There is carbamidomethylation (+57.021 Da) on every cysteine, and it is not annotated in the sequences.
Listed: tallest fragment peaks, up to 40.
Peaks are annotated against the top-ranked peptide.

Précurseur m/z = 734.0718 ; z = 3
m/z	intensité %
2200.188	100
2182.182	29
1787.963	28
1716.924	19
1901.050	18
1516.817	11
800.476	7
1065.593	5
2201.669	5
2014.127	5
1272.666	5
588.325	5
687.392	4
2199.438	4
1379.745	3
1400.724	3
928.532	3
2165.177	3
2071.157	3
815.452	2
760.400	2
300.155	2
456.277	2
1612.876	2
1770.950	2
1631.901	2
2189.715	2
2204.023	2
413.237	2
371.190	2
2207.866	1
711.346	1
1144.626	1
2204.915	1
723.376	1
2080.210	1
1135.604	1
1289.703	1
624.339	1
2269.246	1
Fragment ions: p (2200.188) | y15 (1787.963) | y14 (1716.924) | y16 (1901.050) | y12 (1516.817) | y6 (800.476) | y8 (1065.593) | y17 (2014.127) | b12 (1272.666) | y4 (588.325) | y5 (687.392) | y11 (1379.745) | b13 (1400.724) | y7 (928.532) | y18 (2071.157) | y13 2+ (815.452) | b3 (300.155) | b15 (1612.876) | y15-NH3 (1770.950) | b4 (413.237) | b11 (1135.604)
Leading candidate: EGLLASLHSQVHQIVINWR
Estimated probability: 99%
Modifications: none | Molecular formula: C99H158N30O27 | Calculated monoisotopic mass: 2199.1913 Da | Intensity explained: 78% | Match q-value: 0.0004 | Source protein: Mediator of RNA polymerase II transcription subunit 12 (Med12, A2AGH6) | Taxon: Mus musculus | Residues the ladder does not order: S9-V11, I16-R19

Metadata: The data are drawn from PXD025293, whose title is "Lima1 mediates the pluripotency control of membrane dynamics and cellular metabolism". Sample organism: Mus musculus. Conditions of this sample: treatment: proximity-dependent biotinylation of Lima1 interactors; extract: anti-biotin antibody enrichment of biotinylated peptides. Proteins were proteolysed with trypsin. For these measurements the instrument was timsTOF Pro. Peaks come from MaxQuant's processed lists, in which most multiply charged fragments are given as 1+.